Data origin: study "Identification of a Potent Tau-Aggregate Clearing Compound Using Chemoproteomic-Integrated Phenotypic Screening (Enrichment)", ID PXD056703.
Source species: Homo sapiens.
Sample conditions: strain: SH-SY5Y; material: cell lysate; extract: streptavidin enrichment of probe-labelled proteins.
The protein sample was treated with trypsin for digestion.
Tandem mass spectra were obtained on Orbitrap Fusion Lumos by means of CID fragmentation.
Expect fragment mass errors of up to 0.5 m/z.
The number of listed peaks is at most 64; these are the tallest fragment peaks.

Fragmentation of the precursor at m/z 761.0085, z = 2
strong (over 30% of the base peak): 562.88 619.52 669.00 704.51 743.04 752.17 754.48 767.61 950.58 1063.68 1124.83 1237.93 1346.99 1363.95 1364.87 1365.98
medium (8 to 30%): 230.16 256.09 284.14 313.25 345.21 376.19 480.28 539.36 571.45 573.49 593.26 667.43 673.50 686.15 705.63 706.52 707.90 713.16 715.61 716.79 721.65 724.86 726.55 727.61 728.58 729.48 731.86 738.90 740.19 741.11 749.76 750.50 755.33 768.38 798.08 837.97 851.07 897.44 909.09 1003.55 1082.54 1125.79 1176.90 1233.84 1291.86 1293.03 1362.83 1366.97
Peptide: (ac)-AAVLK(tmt)PVLLGLR
Confidence: 99%
Modified residues: acetylation on the N-terminus and a TMT 6/10/11-plex tag on K5 | Molecular formula: C69[13C]4H130N17[15N]O16 | Calculated monoisotopic mass: 1520.0017 Da | Cleavages seen: 10 of 11 | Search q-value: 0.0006 | Species: Homo sapiens | Precursor neutral mass: 1520.002 Da | Order not fixed by the main ion series: P6-V7
Fragment ions: {"b3": 284.14, "y3": 345.21, "y8^2+": 562.88, "y5": 571.45, "y9^2+": 619.52, "y10^2+": 669.00, "y11^2+": 704.51, "a5": 726.55, "y7-17": 750.50, "precursor-18^2+": 752.17, "b5": 754.48, "b5 isotope": 755.33, "y7": 767.61, "b7": 950.58, "b8": 1063.68, "y8": 1124.83, "y8 isotope": 1125.79, "b9": 1176.90, "b10": 1233.84, "y9": 1237.93, "b11": 1346.99}